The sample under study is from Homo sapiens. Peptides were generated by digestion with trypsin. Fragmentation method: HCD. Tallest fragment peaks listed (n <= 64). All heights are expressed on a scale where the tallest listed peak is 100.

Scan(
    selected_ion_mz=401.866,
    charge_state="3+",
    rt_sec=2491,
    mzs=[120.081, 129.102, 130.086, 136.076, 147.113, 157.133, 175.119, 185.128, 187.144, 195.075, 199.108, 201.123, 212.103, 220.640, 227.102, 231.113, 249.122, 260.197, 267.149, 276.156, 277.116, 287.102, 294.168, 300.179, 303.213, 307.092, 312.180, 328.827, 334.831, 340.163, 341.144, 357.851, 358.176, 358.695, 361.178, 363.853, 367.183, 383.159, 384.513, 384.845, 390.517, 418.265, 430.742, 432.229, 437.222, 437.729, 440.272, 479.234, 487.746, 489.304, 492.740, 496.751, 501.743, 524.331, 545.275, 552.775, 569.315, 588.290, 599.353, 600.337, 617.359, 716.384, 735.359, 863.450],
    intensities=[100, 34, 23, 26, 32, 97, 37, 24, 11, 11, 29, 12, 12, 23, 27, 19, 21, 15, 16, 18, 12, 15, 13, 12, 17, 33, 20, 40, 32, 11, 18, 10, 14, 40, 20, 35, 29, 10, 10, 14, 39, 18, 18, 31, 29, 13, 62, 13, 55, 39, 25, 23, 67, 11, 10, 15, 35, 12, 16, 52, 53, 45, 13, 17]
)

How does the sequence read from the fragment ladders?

The uncharged mass of the precursor at m/z 401.866 (3+) is 1202.576 Da.

Reading the y ions from the C-terminus, with water plus a proton (19.018) as the start:
y1 147.113: +128.095 = K
y2 303.213: +156.100 = R
y3 440.272: +137.059 = H
y4 569.315: +129.043 = E
y5 716.384: +147.069 = F
y6 863.450: +147.066 = F
Going from the last y ion to the whole peptide (MH+): 340.13 = a gap, left open

Reading from the N-terminal end, the b series starts at a proton (1.007):
b2 212.103: +211.096 = a gap consistent with N + P
b3 341.144: +129.041 = E

The steps fix (211.096 Da)EFFEHRK, where a mass stands for residues that they leave open.

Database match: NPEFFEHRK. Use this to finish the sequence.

211.096 Da is NP, whose residues add up to 211.096.
Peptide mass: 1202.583 Da (calculated).

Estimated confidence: 0.99
Peak labels: 147.113 (y1) | 303.213 (y2) | 440.272 (y3) | 220.640 (y3(2+)) | 569.315 (y4) | 716.384 (y5) | 358.695 (y5(2+)) | 863.450 (y6) | 432.229 (y6(2+)) | 496.751 (y7(2+)) | 545.275 (y8(2+)) | 363.853 (y8(3+)) | 212.103 (b2) | 341.144 (b3) | 129.102 (y1-H2O) | 130.086 (y1-NH3) | 276.156 (y4-H2O(2+)) | 487.746 (y7-H2O(2+)) | 195.075 (b2-NH3) | 120.081 (Imm-F)